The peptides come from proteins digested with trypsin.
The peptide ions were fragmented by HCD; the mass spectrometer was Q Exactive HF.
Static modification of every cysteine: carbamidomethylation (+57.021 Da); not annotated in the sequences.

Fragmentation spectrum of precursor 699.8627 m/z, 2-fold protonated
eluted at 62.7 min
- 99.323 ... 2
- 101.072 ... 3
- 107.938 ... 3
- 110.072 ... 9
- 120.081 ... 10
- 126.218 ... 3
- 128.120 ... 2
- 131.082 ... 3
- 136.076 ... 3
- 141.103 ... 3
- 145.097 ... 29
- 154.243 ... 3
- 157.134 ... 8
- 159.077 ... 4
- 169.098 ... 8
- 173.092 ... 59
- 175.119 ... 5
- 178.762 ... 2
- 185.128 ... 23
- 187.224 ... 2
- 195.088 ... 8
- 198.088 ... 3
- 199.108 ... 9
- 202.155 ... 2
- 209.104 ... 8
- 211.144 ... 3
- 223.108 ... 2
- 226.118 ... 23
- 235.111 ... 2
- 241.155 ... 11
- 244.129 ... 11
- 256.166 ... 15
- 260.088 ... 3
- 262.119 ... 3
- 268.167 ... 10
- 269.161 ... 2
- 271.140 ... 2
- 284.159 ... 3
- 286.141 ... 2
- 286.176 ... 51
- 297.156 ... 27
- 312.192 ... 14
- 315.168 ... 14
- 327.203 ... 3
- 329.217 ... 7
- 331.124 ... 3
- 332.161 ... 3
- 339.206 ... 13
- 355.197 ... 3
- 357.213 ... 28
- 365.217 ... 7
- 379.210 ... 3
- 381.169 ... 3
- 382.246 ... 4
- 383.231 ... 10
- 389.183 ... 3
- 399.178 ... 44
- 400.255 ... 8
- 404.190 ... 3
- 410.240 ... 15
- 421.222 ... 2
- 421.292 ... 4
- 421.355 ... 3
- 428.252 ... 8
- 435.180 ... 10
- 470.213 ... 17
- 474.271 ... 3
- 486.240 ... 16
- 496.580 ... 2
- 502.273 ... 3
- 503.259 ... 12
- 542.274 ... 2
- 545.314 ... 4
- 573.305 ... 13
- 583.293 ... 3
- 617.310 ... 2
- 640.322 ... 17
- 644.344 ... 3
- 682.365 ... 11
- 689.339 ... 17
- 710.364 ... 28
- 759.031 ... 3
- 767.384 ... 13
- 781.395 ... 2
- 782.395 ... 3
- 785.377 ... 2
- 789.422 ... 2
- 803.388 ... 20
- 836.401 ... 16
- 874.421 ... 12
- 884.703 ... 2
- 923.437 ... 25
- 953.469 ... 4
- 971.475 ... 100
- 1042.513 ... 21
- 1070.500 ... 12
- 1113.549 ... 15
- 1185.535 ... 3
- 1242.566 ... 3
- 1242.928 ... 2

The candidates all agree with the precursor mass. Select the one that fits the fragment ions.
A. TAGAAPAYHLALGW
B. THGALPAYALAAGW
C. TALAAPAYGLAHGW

Answer: C, TALAAPAYGLAHGW. Matched b and y ion counts: 3 for A, 2 for B and 15 for C.

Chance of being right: 0.99
Assigned peaks: 110.072 [Imm-H], 136.076 [Imm-Y], 141.103 [internal AP-CO], 145.097 [a2], 157.134 [internal AL-CO], 169.098 [internal AP], 173.092 [b2], 185.128 [internal AL], 195.088 [internal HG], 209.104 [internal AH], 256.166 [internal ALA], 262.119 [y2], 268.167 [b3-H2O], 286.176 [b3], 327.203 [internal ALAA], 329.217 [a4], 332.161 [internal PAY], 339.206 [b4-H2O], 357.213 [b4], 379.210 [internal GLAH], 381.169 [y3-H2O], 389.183 [internal PAYG], 399.178 [y3], 400.255 [a5], 410.240 [b5-H2O], 428.252 [b5], 470.213 [y4], 486.240 [y9++], 573.305 [internal PAYGLA], 583.293 [y5], 640.322 [y6], 803.388 [y7], 874.421 [y8], 971.475 [y9], 1042.513 [y10], 1113.549 [y11]
Likely interfering peptide: ASGDFSFWVNDR (2+, m/z 700.82): 159.077 [b2], 175.119 [y1], 331.124 [b4], 404.190 [y3], 503.259 [y4], 689.339 [y5], 836.401 [y6], 923.437 [y7], 1070.500 [y8], 1185.535 [y9]